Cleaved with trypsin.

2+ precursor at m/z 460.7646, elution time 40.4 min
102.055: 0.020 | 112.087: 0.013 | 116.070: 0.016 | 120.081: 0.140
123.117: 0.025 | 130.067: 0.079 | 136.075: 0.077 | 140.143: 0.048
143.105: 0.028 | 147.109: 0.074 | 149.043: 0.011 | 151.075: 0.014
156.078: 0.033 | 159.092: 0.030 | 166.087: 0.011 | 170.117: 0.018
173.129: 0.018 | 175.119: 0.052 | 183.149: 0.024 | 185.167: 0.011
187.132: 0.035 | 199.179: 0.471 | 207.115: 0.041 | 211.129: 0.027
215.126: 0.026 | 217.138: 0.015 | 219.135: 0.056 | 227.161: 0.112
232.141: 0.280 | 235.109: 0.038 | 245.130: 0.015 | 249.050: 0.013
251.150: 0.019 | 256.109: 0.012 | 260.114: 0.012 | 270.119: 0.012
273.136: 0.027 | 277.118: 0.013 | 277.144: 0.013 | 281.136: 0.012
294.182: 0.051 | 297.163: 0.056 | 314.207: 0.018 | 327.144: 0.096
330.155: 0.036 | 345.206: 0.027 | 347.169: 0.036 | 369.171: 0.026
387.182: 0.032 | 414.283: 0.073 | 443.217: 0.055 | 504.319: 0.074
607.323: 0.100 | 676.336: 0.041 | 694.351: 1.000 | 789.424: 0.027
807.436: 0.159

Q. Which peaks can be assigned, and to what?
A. 175.119 (y1 +R) | 232.141 (y2 +G) | 347.169 (y3 +D) | 607.323 (y5 +FL) | 694.351 (y6 +S) | 807.436 (y7 +I) | 314.207 (b3 +IIS) | 676.336 (y6-H2O) | 789.424 (y7-H2O) | 199.179 (a2) | 207.115 (SF-CO internal) | 235.109 (SF internal) | 112.087 (immonium R-NH3) | 120.081 (immonium F)

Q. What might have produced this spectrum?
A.
  IISFLDGR: 95%

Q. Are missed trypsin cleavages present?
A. No missed sites.

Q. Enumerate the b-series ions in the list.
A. b3.